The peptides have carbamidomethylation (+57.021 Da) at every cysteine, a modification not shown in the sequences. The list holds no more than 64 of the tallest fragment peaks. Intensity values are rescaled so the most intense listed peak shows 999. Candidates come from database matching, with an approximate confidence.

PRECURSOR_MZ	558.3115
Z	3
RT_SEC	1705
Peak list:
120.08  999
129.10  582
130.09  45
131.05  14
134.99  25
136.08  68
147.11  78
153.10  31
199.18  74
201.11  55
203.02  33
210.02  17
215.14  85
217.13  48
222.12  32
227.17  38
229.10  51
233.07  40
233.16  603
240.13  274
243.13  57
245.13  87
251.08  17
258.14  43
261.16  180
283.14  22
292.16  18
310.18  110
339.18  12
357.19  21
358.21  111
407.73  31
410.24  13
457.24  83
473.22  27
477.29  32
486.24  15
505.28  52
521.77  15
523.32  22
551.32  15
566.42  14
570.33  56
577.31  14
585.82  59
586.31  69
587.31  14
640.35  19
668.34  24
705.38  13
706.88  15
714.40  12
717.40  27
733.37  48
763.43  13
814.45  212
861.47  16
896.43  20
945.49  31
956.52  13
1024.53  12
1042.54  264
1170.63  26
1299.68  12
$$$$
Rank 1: FLIEKPMPFLFYK
How sure: 0.99
Monoisotopic mass: 1671.9099 Da; Cleavages seen: 12 of 12; Protein's organism: Mus musculus
Peaks accounted for:
| m/z | ion |
|---|---|
| 120.08 | immonium F |
| 129.10 | y(1)-H2O |
| 130.09 | y(1)-NH3 |
| 136.08 | immonium Y |
| 147.11 | y(1) |
| 199.18 | int LI-CO |
| 201.11 | int PM-CO |
| 215.14 | int IE-CO |
| 217.13 | int PF-CO |
| 227.17 | int LI |
| 229.10 | int PM |
| 233.16 | a(2) |
| 240.13 | int EK-H2O |
| 243.13 | int IE |
| 245.13 | int PF |
| 258.14 | int EK |
| 261.16 | b(2) |
| 292.16 | y(2)-H2O |
| 310.18 | y(2) |
| 357.19 | int KPM |
| 358.21 | int PFL |
| 407.73 | y(6)^2+ |
| 457.24 | y(3) |
| 473.22 | int PMPF |
| 486.24 | int EKPM |
| 505.28 | int PFLF |
| 521.77 | y(8)^2+ |
| 570.33 | y(4) |
| 577.31 | y(9)-NH3^2+ |
| 585.82 | y(9)^2+ |
| 668.34 | int PFLFY |
| 706.88 | y(11)^2+ |
| 717.40 | y(5) |
| 733.37 | int PMPFLF |
| 763.43 | y(12)^2+ |
| 814.45 | y(6) |
| 945.49 | y(7) |
| 956.52 | b(8) |
| 1042.54 | y(8) |
| 1170.63 | y(9) |
| 1299.68 | y(10) |

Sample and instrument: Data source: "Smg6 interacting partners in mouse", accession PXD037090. This sample is of Mus musculus origin. Protein cleavage by trypsin. For these measurements the instrument was LTQ Orbitrap Elite and fragmentation was done by HCD.